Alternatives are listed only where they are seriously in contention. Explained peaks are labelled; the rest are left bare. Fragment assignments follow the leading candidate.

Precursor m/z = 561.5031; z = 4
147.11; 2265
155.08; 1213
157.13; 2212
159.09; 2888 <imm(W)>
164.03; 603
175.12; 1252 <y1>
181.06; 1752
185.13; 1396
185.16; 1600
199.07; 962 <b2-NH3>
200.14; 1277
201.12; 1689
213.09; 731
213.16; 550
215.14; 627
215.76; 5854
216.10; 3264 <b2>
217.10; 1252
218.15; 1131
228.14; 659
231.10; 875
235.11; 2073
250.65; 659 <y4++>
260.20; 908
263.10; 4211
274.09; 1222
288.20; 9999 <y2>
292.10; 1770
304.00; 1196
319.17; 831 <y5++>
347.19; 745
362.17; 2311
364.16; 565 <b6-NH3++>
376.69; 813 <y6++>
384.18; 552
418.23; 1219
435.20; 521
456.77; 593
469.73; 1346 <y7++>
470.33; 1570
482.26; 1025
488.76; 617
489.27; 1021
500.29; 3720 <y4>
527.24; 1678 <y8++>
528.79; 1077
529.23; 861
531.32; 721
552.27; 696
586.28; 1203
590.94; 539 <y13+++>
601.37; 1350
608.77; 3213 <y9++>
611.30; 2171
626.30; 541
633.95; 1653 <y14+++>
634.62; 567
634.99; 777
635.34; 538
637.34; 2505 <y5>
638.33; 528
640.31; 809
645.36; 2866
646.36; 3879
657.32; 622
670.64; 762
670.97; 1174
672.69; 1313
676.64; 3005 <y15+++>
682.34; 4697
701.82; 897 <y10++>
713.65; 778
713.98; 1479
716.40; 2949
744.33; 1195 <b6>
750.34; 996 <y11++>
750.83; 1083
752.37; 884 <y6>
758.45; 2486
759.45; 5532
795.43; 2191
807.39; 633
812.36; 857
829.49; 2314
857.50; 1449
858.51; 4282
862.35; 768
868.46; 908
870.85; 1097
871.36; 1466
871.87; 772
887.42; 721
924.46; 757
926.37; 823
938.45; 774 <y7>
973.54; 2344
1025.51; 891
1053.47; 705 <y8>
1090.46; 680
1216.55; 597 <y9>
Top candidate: SQQERDPWYDWDHPDLR (near certain)
Mods: none
Explained intensity: 29%
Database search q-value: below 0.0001
Organism: Bos taurus
Precursor neutral mass: 2241.983 Da
Likely co-fragmented peptide: FDVINLAAEK/2 at m/z 560.31, with y1 147.11, b2 263.10, y3 347.19, b3 362.17, y4 418.23, y5 531.32, y6 645.36, y7 758.45, y8 857.50

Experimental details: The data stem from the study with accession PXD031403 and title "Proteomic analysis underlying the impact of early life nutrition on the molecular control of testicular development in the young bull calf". Sample from Bos taurus. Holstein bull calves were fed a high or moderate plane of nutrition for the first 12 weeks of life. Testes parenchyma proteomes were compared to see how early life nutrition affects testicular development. Sample details: material: testes parenchyma. The sample was digested using trypsin. The instrument in this experiment was Q Exactive; ions were fragmented by HCD.